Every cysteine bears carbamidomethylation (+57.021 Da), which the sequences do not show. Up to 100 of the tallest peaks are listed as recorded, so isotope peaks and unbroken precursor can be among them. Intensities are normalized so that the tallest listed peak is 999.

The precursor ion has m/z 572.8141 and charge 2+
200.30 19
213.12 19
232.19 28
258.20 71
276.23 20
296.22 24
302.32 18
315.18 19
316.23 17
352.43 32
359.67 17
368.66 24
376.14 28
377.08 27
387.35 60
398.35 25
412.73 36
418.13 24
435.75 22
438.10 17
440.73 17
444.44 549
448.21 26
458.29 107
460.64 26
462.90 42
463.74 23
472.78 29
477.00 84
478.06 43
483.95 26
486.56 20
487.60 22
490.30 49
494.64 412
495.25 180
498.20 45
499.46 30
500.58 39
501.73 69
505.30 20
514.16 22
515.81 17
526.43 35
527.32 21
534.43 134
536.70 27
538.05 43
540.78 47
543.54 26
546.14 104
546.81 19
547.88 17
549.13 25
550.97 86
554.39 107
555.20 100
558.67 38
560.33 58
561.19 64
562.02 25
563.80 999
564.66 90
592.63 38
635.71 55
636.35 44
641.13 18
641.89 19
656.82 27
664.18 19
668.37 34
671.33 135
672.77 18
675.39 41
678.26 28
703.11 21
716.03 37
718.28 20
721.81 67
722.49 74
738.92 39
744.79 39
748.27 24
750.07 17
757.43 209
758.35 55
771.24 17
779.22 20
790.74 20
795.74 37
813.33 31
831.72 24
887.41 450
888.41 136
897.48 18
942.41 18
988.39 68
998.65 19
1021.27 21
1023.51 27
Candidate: GVTPDVVTQTK (95%)
Mods: none
Formula: C49H85N13O18
Mass error: +0.1 ppm
Matched intensity: 44%
Bond coverage: 5 of 10
Precursor neutral mass: 1143.614 Da
Order taken from the database: G1-V2, P4-D5, Q9-K11
Peak annotations: 258.20 (b3); 376.14 (y3); 444.44 (y8(2+)); 477.00 (y4); 494.64 (y9(2+)); 563.80 (p-18(2+)); 668.37 (b7); 675.39 (y6); 887.41 (y8); 888.41 (y8 13C); 988.39 (y9)

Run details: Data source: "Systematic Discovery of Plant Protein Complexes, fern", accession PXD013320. Organism(s): Ceratopteris richardii. Sample details: run type: fraction series; material: frond extract; extract: native extract, size exclusion chromatography. Proteolysis was carried out with trypsin. Instrument of acquisition: Orbitrap Fusion. Fragment tolerance: 0.5 m/z.